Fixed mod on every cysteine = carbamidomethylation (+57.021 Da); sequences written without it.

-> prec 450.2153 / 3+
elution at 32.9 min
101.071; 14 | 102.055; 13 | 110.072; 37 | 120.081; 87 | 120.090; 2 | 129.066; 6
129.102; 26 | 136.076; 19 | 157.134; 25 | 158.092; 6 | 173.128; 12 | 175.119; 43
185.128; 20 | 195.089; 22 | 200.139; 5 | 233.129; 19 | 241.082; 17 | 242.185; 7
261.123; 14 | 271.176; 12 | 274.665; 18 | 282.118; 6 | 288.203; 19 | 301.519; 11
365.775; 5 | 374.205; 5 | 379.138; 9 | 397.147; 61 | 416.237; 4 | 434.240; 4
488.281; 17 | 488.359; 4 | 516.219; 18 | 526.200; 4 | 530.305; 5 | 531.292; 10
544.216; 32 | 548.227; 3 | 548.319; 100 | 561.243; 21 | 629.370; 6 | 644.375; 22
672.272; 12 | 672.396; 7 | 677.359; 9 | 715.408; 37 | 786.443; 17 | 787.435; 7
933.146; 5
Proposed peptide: HGSDFQEPYLR
ID confidence: confident
Modified residues: none; Molecular formula: C60H85N17O19; Calculated monoisotopic mass: 1347.6208 Da; Intensity explained: 68%; Bonds covered: 8 of 10; From protein: FMN dependent NADH:quinone oxidoreductase (azoR, A0ABY6IFV2); Taxon: Streptomyces peucetius; Neutral mass: 1347.624 Da; Stretches of unproven order: H1-G2, P8-Y9
Fragment ions:
175.119	y1
288.203	y2
548.319	y4
274.665	y4++
677.359	y5
195.089	b2
282.118	b3
397.147	b4
544.216	b5
672.272	b6
158.092	y1-NH3
271.176	y2-NH3
434.240	y3-NH3
530.305	y4-H2O
531.292	y4-NH3
379.138	b4-H2O
526.200	b5-H2O
516.219	a5
233.129	internal PY-CO
261.123	internal PY
374.205	internal PYL
101.071	imm Q
102.055	imm E
110.072	imm H
120.081	imm F
136.076	imm Y

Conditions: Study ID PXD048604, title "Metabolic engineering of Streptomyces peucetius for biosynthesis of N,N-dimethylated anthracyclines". The sample is from Streptomyces peucetius subsp. caesius. The proteins were cleaved with trypsin. How were the spectra acquired? On Q Exactive HF, using HCD.